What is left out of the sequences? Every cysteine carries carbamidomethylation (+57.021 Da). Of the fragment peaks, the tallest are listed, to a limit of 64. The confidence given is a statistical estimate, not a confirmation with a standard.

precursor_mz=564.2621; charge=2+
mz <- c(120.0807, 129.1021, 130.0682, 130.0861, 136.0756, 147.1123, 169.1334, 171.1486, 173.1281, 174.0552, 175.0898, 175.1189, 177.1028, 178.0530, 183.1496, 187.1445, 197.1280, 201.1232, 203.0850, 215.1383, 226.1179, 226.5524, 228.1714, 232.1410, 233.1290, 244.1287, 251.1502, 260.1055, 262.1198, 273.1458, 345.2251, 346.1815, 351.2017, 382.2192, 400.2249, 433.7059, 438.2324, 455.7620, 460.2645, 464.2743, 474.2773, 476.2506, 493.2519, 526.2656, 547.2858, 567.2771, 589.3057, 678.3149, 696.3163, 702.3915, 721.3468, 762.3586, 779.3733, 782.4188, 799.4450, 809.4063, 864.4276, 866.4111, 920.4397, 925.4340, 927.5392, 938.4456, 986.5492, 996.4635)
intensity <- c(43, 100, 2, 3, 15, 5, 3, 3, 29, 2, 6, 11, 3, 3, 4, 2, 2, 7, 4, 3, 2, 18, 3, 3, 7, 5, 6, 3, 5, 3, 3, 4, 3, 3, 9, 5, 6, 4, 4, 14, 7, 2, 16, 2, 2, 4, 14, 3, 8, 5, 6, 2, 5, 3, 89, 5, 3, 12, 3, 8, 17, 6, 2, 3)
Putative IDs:
1. MAGFSSSDGLR | 0.99
Monoisotopic mass: 1126.5077 Da
Precursor mass error: +1.7 ppm
Intensity explained: 15%
Bond coverage: 7 of 10
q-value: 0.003
Protein: Glutamine amidotransferase (Ferpe_0581, H9UB19)
Residues: 4-14
Species: Fervidobacterium pennivorans
Stretches of unproven order: S7-D8, G9-L10
Ion assignments:
120.08: imm. F
175.09: a2
175.12: y1
203.09: b2
260.11: b3
345.23: y3
547.29: y5
721.35: y7
925.43: y9
996.46: y10
Looks chimeric with: LHNQPYEIEESGFK (3+), giving y1 147.11, b2 251.15, y3 351.20, y4 438.23, b4 493.25, y5 567.28, y6 696.32, y7 809.41, y8 938.45

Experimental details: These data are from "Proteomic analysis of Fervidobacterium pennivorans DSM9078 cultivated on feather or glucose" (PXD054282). The sample is from Fervidobacterium pennivorans DSM 9078. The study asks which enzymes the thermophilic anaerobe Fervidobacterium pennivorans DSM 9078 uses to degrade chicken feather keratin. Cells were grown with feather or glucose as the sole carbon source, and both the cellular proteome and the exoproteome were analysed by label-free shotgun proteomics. Sample conditions: strain: DSM 9078; genome: CP003260. Proteins were proteolysed with trypsin. Instrument: Orbitrap Exploris 480.